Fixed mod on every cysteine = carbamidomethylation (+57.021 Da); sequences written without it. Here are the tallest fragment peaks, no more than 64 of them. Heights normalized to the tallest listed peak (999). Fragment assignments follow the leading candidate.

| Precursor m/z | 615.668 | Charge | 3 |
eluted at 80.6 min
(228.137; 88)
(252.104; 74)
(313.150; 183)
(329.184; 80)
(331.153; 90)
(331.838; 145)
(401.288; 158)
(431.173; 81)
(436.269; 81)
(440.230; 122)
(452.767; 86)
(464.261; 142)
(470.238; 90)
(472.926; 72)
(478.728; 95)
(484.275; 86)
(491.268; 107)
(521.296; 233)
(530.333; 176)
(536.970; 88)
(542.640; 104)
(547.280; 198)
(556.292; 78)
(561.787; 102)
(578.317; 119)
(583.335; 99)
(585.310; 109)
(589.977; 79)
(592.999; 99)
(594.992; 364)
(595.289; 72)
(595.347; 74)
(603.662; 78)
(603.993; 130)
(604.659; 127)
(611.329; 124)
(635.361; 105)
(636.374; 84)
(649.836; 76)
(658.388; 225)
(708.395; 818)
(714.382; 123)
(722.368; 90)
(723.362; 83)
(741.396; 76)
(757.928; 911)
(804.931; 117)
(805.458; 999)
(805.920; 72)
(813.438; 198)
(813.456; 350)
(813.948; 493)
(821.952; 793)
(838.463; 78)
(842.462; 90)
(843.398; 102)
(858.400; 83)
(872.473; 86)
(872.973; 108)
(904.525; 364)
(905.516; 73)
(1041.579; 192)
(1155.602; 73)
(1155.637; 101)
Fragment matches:
m/z 401.29: y3
m/z 530.33: y4
m/z 658.39: y5
m/z 805.46: y6
m/z 904.53: y7
m/z 452.77: y7(2+)
m/z 1041.58: y8
m/z 521.30: y8(2+)
m/z 1155.64: y9
m/z 578.32: y9(2+)
m/z 708.40: y11(2+)
m/z 757.93: y12(2+)
m/z 821.95: y13(2+)
m/z 872.47: y14(2+)
m/z 813.44: y13-NH3(2+)
m/z 313.15: b3-H2O
m/z 585.31: b10-H2O(2+)
m/z 649.84: b11-NH3(2+)
m/z 329.18: internal TQV
m/z 464.26: internal LNHV
m/z 484.28: internal QELI
m/z 872.97: y14(2+) 13C
Sequences that fit:
1. TTQVFLNHVFQELIR: 90%
Chemical formula: C85H133N23O23
Calculated mass: 1843.9945 Da
Bond coverage: 11 of 14
Observed mass: 1843.982 Da
Residues whose order the peaks leave open: F5-L6, L13-R15

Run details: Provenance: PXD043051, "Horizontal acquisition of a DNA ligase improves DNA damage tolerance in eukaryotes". Organism of origin: Adineta vaga. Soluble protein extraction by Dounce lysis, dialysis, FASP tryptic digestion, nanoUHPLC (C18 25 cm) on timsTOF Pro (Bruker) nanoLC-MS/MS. Experimental condition: material: whole animal soluble protein extract. The peptides come from proteins digested with trypsin. Spectrometer: timsTOF Pro.